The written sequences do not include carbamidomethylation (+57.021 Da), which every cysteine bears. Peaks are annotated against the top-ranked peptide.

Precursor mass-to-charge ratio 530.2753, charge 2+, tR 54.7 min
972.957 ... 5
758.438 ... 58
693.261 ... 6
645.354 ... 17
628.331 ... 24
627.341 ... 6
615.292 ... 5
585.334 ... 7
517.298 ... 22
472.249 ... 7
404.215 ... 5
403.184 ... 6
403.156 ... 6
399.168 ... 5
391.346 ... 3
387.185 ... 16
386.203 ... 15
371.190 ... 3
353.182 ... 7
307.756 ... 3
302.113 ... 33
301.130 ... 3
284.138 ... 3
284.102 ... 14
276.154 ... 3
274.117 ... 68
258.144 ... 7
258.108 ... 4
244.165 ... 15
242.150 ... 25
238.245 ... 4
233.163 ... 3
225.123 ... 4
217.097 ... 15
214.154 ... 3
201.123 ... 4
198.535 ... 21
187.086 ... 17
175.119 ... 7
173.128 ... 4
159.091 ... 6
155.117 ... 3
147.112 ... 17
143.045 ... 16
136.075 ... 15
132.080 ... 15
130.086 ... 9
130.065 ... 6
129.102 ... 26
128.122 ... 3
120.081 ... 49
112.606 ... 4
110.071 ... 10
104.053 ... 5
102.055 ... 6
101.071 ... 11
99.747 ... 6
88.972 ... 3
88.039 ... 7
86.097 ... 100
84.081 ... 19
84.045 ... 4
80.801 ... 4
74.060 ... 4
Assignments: 147.112 [y1], 276.154 [y2], 404.215 [y3], 517.298 [y4], 645.354 [y5], 758.438 [y6], 302.113 [b2], 129.102 [y1-H2O], 130.086 [y1-NH3], 258.144 [y2-H2O], 386.203 [y3-H2O], 387.185 [y3-NH3], 627.341 [y5-H2O], 628.331 [y5-NH3], 284.102 [b2-H2O], 88.039 [a1], 274.117 [a2], 214.154 [internal-LQ-CO], 242.150 [internal-LQ], 258.108 [internal-QE], 353.182 [internal-LQE-H2O], 371.190 [internal-LQE], 84.045 [imm. E-H2O], 84.081 [imm. K-NH3], 86.097 [imm. L/I], 101.071 [imm. Q], 102.055 [imm. E], 159.091 [imm. W]
Ranked matches:
  DWLQLQEK, confident, 99%
Modified residues: none
Elemental formula: C48H74N12O15
Calculated monoisotopic mass: 1058.5397 Da
Precursor mass error: -3.4 ppm
Backbone bonds with an ion: 6 of 7
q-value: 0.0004
From protein: Transmembrane protein (A0A5K4F4A3)
Residues: 14-21
Species: Schistosoma mansoni
Residues the ladder does not order: D1-W2

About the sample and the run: The sample was sourced from Schistosoma mansoni. Sample conditions: material: esophageal fragment of adult worm; time: adult, 45 days after mouse infection. The proteins underwent trypsin digestion. Which instrument? Q Exactive HF.